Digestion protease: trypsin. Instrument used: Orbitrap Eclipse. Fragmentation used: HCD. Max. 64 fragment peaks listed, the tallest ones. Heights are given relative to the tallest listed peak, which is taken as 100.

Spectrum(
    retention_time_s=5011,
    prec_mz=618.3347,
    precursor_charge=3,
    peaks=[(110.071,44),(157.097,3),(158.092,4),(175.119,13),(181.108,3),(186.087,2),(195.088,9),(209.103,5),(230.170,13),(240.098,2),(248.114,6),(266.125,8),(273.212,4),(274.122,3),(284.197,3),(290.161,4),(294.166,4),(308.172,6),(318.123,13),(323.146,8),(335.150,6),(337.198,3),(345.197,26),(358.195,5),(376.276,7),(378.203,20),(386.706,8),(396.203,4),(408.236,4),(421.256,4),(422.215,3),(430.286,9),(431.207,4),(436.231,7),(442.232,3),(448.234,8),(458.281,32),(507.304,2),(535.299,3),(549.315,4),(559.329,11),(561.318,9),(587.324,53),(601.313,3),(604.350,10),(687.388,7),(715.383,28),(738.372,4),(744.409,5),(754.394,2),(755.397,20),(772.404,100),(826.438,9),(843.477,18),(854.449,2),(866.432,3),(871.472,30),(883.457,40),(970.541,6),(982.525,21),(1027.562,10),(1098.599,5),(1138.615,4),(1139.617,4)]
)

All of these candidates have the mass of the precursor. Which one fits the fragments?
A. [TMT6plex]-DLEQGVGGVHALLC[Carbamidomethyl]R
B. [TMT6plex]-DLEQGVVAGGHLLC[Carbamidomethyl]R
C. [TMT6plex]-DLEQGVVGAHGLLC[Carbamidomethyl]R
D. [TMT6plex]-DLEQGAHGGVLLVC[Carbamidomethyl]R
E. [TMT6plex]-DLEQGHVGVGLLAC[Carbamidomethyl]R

Best fit: C

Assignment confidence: confident, 99%
Peak assignments:
772.404 b5
587.324 b3
110.071 imm. H
883.457 y8
458.281 b2
871.472 b6
715.383 b4
345.197 b1
982.525 y9
755.397 y6
378.203 y6(2+)
843.477 a6
230.170 intact tag
175.119 y1
318.123 y2-NH3
559.329 a3
1027.562 b8
826.438 y7
561.318 y4
430.286 a2
195.088 int HG
323.146 int GAHG
266.125 int GAH
448.234 y3
687.388 a4
308.172 int HGL
335.150 y2
970.541 b7
209.103 int AH
744.409 a5
1098.599 b9
431.207 y3-NH3
1139.617 y11+i
738.372 y6-NH3
158.092 y1-NH3
421.256 int HGLL
1138.615 y11
866.432 y8-NH3
601.313 y5-NH3
442.232 y8(2+)
157.097 int GV
274.122 int LC[Carbamidomethyl]
181.108 int AH-CO
284.197 int GLL
754.394 b5-H2O
854.449 b6-NH3
186.087 int QG